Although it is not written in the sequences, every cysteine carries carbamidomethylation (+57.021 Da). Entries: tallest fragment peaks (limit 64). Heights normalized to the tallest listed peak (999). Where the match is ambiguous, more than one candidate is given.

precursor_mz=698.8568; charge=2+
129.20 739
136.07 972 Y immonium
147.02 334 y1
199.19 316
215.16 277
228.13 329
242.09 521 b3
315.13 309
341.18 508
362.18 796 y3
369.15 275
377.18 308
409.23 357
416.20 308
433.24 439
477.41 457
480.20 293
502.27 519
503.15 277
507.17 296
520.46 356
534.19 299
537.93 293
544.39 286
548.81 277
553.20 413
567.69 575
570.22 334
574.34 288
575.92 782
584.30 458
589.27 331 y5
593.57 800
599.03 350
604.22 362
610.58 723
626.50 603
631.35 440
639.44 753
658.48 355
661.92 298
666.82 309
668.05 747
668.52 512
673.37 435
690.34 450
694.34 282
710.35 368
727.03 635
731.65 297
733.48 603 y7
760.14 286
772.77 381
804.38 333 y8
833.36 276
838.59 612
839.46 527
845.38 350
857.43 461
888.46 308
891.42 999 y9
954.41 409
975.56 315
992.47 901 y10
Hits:
- AGLYTSAGSNITNK, very strong, 99%
Modified residues: none | Calculated monoisotopic mass: 1395.6994 Da | Error: -0.3 ppm | Intensity explained: 20% | Bond coverage: 8 of 13 | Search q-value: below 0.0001 | Protein match: HpcH/HpaI aldolase (Tery_2821, Q110S7) | Residues: 125-138 | Protein's organism: Trichodesmium erythraeum | Neutral mass: 1395.699 Da | Residues whose order the peaks leave open: A1-L3, G8-S9, N10-I11, T12-N13

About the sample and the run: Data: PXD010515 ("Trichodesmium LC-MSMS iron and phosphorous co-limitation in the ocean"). Sample species: Trichodesmium erythraeum IMS101. Recorded for this sample: strain: IMS101. Proteins were cut into peptides with trypsin. Note that the instrument was Orbitrap Fusion. Fragments were measured at unit resolution, so match them within 0.5 m/z.